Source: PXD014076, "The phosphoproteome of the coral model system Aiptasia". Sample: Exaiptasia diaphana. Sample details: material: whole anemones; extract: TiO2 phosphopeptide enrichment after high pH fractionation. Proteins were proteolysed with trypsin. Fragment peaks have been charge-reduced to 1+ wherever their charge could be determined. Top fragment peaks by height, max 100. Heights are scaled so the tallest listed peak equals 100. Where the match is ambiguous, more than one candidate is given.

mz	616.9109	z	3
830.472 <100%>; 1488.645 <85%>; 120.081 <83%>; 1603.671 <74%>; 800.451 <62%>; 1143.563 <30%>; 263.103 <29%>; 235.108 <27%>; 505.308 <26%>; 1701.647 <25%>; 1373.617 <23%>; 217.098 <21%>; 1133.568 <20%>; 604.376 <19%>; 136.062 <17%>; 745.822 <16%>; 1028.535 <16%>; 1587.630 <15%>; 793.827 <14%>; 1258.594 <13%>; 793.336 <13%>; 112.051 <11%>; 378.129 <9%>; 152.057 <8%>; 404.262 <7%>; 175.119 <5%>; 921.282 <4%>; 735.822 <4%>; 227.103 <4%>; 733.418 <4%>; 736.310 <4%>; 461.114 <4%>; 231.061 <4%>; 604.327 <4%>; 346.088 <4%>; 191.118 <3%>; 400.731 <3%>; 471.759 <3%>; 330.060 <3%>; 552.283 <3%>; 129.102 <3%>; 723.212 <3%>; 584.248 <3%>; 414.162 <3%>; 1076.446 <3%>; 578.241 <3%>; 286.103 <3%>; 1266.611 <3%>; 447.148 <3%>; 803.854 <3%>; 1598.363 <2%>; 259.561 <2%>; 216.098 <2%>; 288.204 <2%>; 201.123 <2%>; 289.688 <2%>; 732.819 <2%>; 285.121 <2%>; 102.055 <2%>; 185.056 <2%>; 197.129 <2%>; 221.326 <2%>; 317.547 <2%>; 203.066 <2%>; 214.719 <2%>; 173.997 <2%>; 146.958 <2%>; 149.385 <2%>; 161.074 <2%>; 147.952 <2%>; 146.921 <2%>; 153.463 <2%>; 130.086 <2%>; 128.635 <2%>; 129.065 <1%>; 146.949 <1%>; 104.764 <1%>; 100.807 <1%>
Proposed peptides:
#1 FDDDDDS(ph)EPEVTTKR: confident, 99%
Mods: phosphorylation on S7 | Molecular formula: C72H110N19O36P | Calculated monoisotopic mass: 1847.7098 Da | Share of listed intensity explained: 68% | Measured neutral mass: 1847.711 Da | Specificity: one end was not made by the enzyme | Order not shown by the fragments: S7-E8, T13-K14
Fragment matches: y1 = 175.119, y3 = 404.262, y4 = 505.308, y5 = 604.376, y6 = 733.418, y7 = 830.472, y12²⁺ = 736.310, y14 = 1701.647, b2 = 263.103, b3 = 378.129, b6 = 723.212, y9-H3PO4 = 1028.535, y10-H3PO4 = 1143.563, y11-H3PO4 = 1258.594, y12-H3PO4 = 1373.617, y13-H3PO4 = 1488.645, y14-H3PO4 = 1603.671, b8-H3PO4 = 921.282, a2 = 235.108, p-H3PO4³⁺ = 584.248, int VT = 201.123, int DD-CO = 203.066, int EP = 227.103, int DD = 231.061, int DDD = 346.088, int DDDD = 461.114, imm E = 102.055, imm F = 120.081